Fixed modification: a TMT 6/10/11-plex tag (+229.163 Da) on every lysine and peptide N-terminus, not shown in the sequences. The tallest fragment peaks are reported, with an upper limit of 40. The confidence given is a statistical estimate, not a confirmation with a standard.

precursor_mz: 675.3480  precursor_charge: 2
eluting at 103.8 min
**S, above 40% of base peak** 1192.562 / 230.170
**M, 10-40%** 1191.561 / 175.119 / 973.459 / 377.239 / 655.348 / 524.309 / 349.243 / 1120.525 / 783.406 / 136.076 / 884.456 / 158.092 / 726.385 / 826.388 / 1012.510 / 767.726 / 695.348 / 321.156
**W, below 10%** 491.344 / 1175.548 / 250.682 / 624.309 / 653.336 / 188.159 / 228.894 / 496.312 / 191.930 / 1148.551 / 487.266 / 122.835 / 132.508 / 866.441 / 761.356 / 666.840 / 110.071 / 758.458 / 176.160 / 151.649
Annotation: y1+ 175.119, y5+ 624.309, y6+ 695.348, y7+ 826.388, y8+ 973.459, b1+ 377.239, b2+ 524.309, b3+ 655.348, b4+ 726.385, b5+ 783.406, b6+ 884.456, b7+ 1012.510, y1-NH3+ 158.092, y2-NH3+ 321.156, b6-H2O+ 866.441, a1+ 349.243, a2+ 496.312, precursor-NH3++ 666.840, imm Y 136.076, cleaved tag 230.170
Interpretation: FFMAGTQYR (near certain, 99%)
Calculated mass: 1348.6801 Da; Intensity explained: 55%; Source protein: Cysteine--tRNA ligase (cysS, A0AAP8IZH0); Precursor neutral mass: 1348.681 Da

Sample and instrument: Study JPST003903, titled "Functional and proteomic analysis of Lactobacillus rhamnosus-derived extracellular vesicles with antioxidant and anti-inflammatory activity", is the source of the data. Species of origin: Lacticaseibacillus rhamnosus. Sample conditions: strain: BS-Pro-8 (KCTC 15876BP); material: bacterial vesicles (extracellular vesicles and cell-derived vesicles, pooled); method: TMT 6-plex, nano-LC C18, Orbitrap Exploris 480; tmt channels: extracellular vesicles and cell-derived vesicles. Proteolytic enzyme: trypsin. MS/MS fragmentation: HCD.